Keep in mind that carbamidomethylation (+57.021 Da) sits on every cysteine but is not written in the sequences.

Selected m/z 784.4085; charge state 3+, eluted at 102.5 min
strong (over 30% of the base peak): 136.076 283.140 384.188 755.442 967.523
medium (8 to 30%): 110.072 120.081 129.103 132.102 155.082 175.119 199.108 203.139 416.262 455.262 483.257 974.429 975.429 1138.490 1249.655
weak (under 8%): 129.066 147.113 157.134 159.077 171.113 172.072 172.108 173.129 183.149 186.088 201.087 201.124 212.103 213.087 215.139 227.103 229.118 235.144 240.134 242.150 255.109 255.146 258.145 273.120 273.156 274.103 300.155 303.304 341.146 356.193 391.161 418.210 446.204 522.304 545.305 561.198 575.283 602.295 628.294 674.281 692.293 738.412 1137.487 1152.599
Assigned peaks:
mz,ion
136.076,Imm-Y
172.072,b2
175.119,y1
255.109,b3-H2O
273.120,b3
273.156,y4++
283.140,int(PGQ)
341.146,int(QPD)
384.188,int(PTGQ)
416.262,y3
483.257,int(PTGQV)
545.305,y4
602.295,b6-H2O
738.412,y6-NH3
755.442,y6
967.523,y8
1152.599,y10
1249.655,y11
Best match: GNTYALPTGQVPGQPDPLELQR 90%
Modifications: none | Calculated monoisotopic mass: 2350.1917 Da | Precursor mass error: +5.1 ppm | Explained intensity: 51% | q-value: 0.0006 | Order not fixed by the main ion series: G1-N2, Y4-V11, G13-Q14, P15-D16, P17-L18, L20-Q21

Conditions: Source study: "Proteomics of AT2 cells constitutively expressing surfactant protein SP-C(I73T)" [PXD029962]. Species of origin: Mus musculus. Conditions of this sample: strain: C57BL/6J; material: isolated lung alveolar type 2 cells; genotype: Sftpc I73T knock-in (I73T/CreERT). Enzyme used for proteolysis: trypsin. Instrument: Q Exactive HF (fragmentation by HCD).